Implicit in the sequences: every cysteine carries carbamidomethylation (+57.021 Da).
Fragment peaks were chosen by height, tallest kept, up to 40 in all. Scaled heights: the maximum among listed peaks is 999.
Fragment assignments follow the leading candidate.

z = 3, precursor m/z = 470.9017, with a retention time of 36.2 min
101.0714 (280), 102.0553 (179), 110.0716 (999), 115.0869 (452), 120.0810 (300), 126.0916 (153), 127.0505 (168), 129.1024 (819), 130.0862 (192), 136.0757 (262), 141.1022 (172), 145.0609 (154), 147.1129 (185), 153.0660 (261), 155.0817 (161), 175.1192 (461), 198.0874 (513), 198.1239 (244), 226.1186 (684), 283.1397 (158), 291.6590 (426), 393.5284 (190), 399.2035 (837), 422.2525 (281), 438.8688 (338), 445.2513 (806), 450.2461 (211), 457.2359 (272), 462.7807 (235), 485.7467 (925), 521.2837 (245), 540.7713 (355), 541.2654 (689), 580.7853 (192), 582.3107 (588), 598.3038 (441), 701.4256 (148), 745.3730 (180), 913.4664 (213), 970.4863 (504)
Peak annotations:
y1 175.1192
y4 445.2513
y5 582.3107
y5(2+) 291.6590
y6 745.3730
y8 913.4664
y8(2+) 457.2359
y9 970.4863
y9(2+) 485.7467
y11(2+) 598.3038
y11(3+) 399.2035
b2 145.0609
y10-17(2+) 541.2654
b2-18 127.0505
b3-18 198.0874
internal GP 155.0817
internal PQ-28 198.1239
internal PQ 226.1186
internal PQG 283.1397
imm(Q) 101.0714
imm(H) 110.0716
imm(Y) 136.0757
Proposed peptide: GSAPQGPAYHGVNR [0.99]
Modifications: none; Formula: C60H91N21O19; Calculated monoisotopic mass: 1409.6800 Da; Matched intensity: 67%; Source protein: AT-rich interactive domain-containing protein 1A (ARID1A, O14497); Location: 1515-1528; Neutral mass: 1409.683 Da; Order not shown by the fragments: G1-S2, P4-Q5, P7-A8, G11-N13

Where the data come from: The material is from Homo sapiens. Sample details: material: peripheral blood mononuclear cell nuclear extract; treatment: none (nuclear proteome); extract: nuclear extract, FASP digest; method: label-free, SAX fractionation; fraction: SAX pH 11. Tandem mass spectra were obtained by HCD.